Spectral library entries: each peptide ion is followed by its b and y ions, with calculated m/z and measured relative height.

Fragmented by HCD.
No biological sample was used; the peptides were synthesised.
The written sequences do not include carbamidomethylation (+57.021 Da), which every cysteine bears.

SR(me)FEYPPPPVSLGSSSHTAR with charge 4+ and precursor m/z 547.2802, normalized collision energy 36
(175.119 50) y1
(242.635 20) y4²⁺
(246.156 20) y2
(347.204 60) y3
(349.169 20) b5²⁺
(397.695 290) b6²⁺
(401.694 30) y8²⁺
(432.562 80) y13³⁺
(446.222 80) b7²⁺
(458.236 20) y9²⁺
(464.913 50) y14³⁺
(484.263 30) y4
(494.748 20) b8²⁺
(501.752 80) y10²⁺
(534.267 540) b4
(551.286 30) y11²⁺
(571.295 50) y5
(599.812 250) y12²⁺
(648.339 820) y13²⁺
(658.327 80) y6
(696.865 140) y14²⁺
(697.330 1000) b5
(745.359 100) y7
(794.383 50) b6
(802.380 360) y8
(915.464 140) y9
(1002.496 440) y10
(1101.565 100) y11
(1198.617 160) y12

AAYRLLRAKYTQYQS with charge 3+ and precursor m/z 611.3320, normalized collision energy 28
(106.050 130) y1
(143.081 22) b2
(234.108 239) y2
(397.172 65) y3
(422.761 43) b7²⁺
(458.280 43) b8²⁺
(603.859 87) b10²⁺
(654.383 130) b11²⁺
(718.412 957) b12²⁺
(799.944 1000) b13²⁺
(863.973 174) b14²⁺

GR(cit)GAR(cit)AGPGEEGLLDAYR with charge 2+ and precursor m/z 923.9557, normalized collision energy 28
(175.119 80) y1
(215.114 60) b2
(272.135 80) b3
(338.182 50) y2
(343.172 100) b4
(409.219 240) y3
(500.258 20) b5
(524.246 140) y4
(549.252 10) b12²⁺
(571.295 20) b6
(610.301 130) y11²⁺
(637.330 120) y5
(638.812 90) y12²⁺
(674.331 70) y13²⁺
(750.414 30) y6
(752.873 30) y14²⁺
(807.436 210) y7
(816.902 50) y16²⁺
(936.479 170) y8
(1065.521 60) y9
(1122.543 80) y10
(1219.595 600) y11
(1276.617 1000) y12
(1347.654 790) y13
(1504.739 40) y14
(1632.798 30) y16

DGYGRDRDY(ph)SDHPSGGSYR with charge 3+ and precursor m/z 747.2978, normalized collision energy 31
(175.119 100) y1
(362.175 180) y7²⁺
(410.688 60) b7²⁺
(430.704 110) y8²⁺
(468.202 320) b8²⁺
(539.257 40) y5
(549.242 40) b5
(626.289 140) y6
(633.233 250) b10²⁺
(653.248 30) y11²⁺
(664.269 80) b6
(690.746 1000) b11²⁺
(723.342 680) y7
(759.276 550) b12²⁺
(788.812 50) y13²⁺
(846.326 30) y14²⁺
(851.318 30) b14²⁺
(860.401 560) y8
(1305.490 60) y11
(1380.485 40) b11

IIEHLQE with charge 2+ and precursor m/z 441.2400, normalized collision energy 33
(148.060 480) y1
(227.175 210) b2
(276.119 170) y2
(389.203 220) y3
(493.277 1000) b4
(526.262 530) y4
(606.361 180) b5
(655.305 460) y5
(734.420 90) b6
(768.389 620) y6

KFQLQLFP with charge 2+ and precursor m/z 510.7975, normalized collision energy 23
(116.071 1000) y1
(263.139 230) y2
(323.190 110) b5²⁺
(376.223 10) y3
(379.732 160) b6²⁺
(404.229 20) b3
(453.266 50) b7²⁺
(517.313 30) b4
(645.372 180) b5
(758.456 720) b6
(905.524 940) b7

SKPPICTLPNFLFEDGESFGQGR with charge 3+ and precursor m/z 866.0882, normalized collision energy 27
(175.119 60) y1
(216.134 580) b2
(232.140 230) y2
(360.199 70) y3
(417.220 470) y4
(523.324 30) b5
(554.795 100) b10²⁺
(564.289 380) y5
(614.765 110) y11²⁺
(628.329 370) b11²⁺
(651.321 830) y6
(683.354 120) b6
(684.871 150) b12²⁺
(758.405 80) b13²⁺
(780.363 210) y7
(784.402 90) b7
(822.926 50) b14²⁺
(837.385 750) y8
(850.389 210) y15²⁺
(897.486 400) b8
(906.931 30) y16²⁺
(952.412 910) y9
(994.539 30) b9
(1016.988 30) b18²⁺
(1081.454 980) y10
(1108.582 270) b10
(1142.539 20) y20²⁺
(1183.062 50) b21²⁺
(1191.065 190) y21²⁺
(1228.523 1000) y11
(1255.650 360) b11
(1341.607 160) y12
(1368.734 310) b12
(1488.675 30) y13
(1515.803 50) b13
(1644.845 30) b14

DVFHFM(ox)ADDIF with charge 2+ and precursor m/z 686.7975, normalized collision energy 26
(166.086 490) y1
(215.103 50) b2
(279.170 80) y2
(432.689 20) b7²⁺
(490.203 50) b8²⁺
(499.230 30) b4
(547.716 260) b9²⁺
(604.258 20) b10²⁺
(646.298 40) b5
(793.334 100) b6
(864.371 70) b7
(979.398 90) b8
(1094.425 1000) b9
(1207.509 380) b10